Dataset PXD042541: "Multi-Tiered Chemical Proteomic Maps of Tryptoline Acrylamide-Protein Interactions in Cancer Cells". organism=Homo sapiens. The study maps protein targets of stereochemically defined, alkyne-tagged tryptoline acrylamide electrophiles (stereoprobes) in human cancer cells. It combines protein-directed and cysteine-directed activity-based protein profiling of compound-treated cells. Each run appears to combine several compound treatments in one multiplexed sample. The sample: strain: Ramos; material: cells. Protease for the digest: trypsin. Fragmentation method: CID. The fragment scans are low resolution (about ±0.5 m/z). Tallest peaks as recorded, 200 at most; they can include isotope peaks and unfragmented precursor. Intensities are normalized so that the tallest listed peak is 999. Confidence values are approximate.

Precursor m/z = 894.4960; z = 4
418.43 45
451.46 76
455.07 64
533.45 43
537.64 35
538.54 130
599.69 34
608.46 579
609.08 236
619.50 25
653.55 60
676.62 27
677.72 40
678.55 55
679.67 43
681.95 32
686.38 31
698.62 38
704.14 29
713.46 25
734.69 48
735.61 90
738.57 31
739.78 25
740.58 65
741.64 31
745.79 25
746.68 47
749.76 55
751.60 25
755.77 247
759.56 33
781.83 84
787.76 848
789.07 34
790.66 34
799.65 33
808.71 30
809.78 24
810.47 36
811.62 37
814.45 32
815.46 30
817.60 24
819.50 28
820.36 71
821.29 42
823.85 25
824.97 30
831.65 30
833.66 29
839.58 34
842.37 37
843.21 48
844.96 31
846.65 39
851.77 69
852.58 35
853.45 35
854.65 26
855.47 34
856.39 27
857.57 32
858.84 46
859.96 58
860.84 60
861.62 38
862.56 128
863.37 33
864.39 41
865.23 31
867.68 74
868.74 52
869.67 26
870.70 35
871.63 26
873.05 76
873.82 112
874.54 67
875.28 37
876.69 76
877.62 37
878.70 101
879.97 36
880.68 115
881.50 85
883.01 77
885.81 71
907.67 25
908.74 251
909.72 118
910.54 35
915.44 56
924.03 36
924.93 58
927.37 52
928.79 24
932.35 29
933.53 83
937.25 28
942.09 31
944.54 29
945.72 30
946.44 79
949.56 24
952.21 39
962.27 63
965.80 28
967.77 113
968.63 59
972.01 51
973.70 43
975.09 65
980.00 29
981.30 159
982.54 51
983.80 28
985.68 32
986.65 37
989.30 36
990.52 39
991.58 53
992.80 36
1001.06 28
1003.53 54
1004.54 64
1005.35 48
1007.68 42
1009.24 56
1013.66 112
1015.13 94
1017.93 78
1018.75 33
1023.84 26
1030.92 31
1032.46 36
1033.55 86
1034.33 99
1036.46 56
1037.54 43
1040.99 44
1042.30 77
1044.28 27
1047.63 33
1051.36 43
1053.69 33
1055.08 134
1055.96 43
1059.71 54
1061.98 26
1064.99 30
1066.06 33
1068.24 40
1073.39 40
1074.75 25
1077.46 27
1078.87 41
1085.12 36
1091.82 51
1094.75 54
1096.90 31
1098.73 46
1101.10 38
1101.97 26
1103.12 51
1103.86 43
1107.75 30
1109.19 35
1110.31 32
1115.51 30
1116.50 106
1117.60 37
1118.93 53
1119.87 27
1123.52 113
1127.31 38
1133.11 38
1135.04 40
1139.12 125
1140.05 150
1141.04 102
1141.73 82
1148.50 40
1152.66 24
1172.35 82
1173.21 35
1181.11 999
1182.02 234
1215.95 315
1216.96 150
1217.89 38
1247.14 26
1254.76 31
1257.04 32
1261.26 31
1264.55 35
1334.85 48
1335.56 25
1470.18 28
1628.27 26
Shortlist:
* (+304.21)-IDENDVSK(+304.21)PLQIFHDPPLPASDSK(+304.21) (prob. 0.99)
PTMs: a TMTpro tag on the N-terminus, a TMTpro tag on K8 and a TMTpro tag on K24; Intensity explained: 35%; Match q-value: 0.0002; Protein match: Mediator of RNA polymerase II transcription subunit 14 (MED14, O60244); Organism: Homo sapiens; Observed mass: 3573.955 Da; Stretches of unproven order: E3-K8, P9-I12, P16-L18
Assignments: 1181.11 (b(15)++), 787.76 (b(15)+++), 608.46 (y(9)++), 1215.95 (y(9)+), 908.74 (y(6)+), 755.77 (b(8)++), 981.30 (b(12)++), 1216.96 (y(9)+ M+1), 1055.08 (b(13)++), 538.54 (y(2)+), 909.72 (y(6)+ M+1), 1123.52 (b(14)++), 1013.66 (b(22)+++), 1015.13 (y(22)+++), 1033.55 (y(16)++), 451.46 (y(1)+), 740.58 (y(4)+), 653.55 (y(3)+), 418.43 (b(1)+), 811.62 (y(5)+), 741.64 (y(4)+ M+1)